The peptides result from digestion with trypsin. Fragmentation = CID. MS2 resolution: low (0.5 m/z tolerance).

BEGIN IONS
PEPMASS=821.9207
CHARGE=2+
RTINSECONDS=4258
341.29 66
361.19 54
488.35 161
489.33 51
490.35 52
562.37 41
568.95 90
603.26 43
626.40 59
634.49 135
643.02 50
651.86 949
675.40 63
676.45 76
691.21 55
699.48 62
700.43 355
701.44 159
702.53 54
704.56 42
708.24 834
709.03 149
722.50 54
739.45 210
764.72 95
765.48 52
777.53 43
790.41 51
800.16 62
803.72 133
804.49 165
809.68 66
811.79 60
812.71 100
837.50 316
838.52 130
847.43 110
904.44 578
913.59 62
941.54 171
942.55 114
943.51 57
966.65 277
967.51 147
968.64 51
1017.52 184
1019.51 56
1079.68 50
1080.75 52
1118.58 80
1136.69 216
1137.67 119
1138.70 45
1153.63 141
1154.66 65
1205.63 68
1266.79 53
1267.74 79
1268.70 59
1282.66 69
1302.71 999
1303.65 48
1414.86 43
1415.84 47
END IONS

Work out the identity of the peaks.
361.19: y2+ +WR, 490.35: y3+ +E, 676.45: y4+ +W, 790.41: y5+ +N, 847.43: y6+ +G, 904.44: y7+ +G, 1017.52: y8+ +L, 1118.58: y9+ +T, 1205.63: y10+ +S, 603.26: y10++, 1302.71: y11+ +P, 651.86: y11++, 1415.84: y12+ +I, 708.24: y12++, 341.29: b3+ +INI, 626.40: b6+ +PST, 739.45: b7+ +L, 1153.63: b11+, 1282.66: b12+ +E, 722.50: b7-NH3+, 1136.69: b11-NH3+, 812.71: parent-H2O++, 1137.67: b11-NH3+ iso1, 1154.66: b11+ iso1, 1303.65: y11+ iso1

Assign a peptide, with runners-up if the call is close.
INIPSTLGGNWEWR
Conf.: 99%

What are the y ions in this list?
y2, y3, y4, y5, y6, y7, y8, y9, y10, y11 and y12.

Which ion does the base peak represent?
For m/z 1302.71, the assignment is y11+: the last 11 residues (PSTLGGNWEWR), charge 1+.